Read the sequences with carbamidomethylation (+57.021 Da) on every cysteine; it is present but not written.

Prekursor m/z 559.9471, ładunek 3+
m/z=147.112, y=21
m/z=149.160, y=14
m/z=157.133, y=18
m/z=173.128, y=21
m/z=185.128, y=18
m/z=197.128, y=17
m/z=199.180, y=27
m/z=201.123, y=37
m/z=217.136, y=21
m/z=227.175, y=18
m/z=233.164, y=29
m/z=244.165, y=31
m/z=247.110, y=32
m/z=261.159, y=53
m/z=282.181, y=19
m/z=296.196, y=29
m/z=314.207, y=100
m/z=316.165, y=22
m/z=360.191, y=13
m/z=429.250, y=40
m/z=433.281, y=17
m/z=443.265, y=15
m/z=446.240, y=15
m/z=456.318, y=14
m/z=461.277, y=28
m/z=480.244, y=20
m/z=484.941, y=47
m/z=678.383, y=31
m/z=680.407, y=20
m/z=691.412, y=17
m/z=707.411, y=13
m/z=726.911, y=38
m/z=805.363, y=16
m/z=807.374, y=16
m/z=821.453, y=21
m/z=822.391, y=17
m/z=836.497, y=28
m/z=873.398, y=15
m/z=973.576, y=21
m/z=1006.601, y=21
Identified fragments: 147.112 is y1 +K, 822.391 is y6, 197.128 is b2 +PV, 360.191 is b3 +Y, 316.165 is y2-NH3, 805.363 is y6-NH3
Putative peptide: PVYPGQTLQTEMWK, 50%

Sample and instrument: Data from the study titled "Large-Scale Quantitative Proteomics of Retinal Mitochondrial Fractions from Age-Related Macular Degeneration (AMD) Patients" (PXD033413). Organism(s): Homo sapiens. Recorded for this sample: material: retinal pigment epithelium, organelle-enriched fraction; clinical group: early AMD (Minnesota Grading System stage 2). Protease used: trypsin. Instrument for these spectra: Orbitrap Fusion Lumos.